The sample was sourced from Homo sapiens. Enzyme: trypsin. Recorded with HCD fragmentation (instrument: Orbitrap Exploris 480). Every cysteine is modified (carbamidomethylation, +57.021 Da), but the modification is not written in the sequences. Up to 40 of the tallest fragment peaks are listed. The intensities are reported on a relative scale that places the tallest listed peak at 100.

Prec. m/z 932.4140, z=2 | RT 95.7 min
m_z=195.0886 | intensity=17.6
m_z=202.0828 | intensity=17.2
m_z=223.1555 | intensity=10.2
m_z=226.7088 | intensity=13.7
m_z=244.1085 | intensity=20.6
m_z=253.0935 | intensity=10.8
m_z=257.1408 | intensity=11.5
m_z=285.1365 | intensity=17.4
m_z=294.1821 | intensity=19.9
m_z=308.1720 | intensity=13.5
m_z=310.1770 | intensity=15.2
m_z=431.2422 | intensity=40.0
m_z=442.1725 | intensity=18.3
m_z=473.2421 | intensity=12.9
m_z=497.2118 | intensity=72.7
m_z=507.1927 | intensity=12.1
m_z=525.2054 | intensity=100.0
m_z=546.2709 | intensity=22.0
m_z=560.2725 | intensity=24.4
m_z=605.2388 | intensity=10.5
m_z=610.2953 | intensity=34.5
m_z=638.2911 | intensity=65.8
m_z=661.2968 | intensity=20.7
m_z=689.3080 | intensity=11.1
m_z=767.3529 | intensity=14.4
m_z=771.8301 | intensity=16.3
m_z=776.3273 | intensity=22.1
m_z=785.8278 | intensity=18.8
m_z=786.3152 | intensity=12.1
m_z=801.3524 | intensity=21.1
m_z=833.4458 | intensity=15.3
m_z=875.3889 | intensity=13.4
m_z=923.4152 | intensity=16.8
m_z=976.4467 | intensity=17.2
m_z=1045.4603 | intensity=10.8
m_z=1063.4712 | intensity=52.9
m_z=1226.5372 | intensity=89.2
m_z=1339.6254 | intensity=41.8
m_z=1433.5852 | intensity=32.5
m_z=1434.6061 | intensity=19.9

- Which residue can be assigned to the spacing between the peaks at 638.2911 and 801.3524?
  A gap of 163.0613 fits tyrosine (Y), residue mass 163.0633.

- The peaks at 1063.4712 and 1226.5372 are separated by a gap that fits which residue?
  The distance between the peaks is 163.0660, which fits the residue mass of tyrosine (Y), 163.0633.

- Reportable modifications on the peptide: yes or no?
  No, nothing to report.

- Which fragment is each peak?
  {"y2": 294.1821, "y3": 431.2422, "y4": 546.2709, "y5": 661.2968, "y6": 776.3273, "y7": 875.3889, "y8": 976.4467, "y9": 1063.4712, "y10": 1226.5372, "y11": 1339.6254, "y13(2+)": 767.3529, "b2": 202.0828, "b5": 525.2054, "b6": 638.2911, "b7": 801.3524, "b13": 1433.5852, "b14(2+)": 785.8278, "y9-H2O": 1045.4603, "b5-H2O": 507.1927, "a5": 497.2118, "a6": 610.2953, "p-H2O(2+)": 923.4152, "int. GH": 195.0886, "int. DH": 253.0935, "int. HF-CO": 257.1408, "int. HF": 285.1365, "int. GHI": 308.1720}

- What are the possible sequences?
  1. SNEGHIYSTVDDDHFK 0.99

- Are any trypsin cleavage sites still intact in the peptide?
  No.

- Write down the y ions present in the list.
  y2, y3, y4, y5, y6, y7, y8, y9, y10, y11 and y13.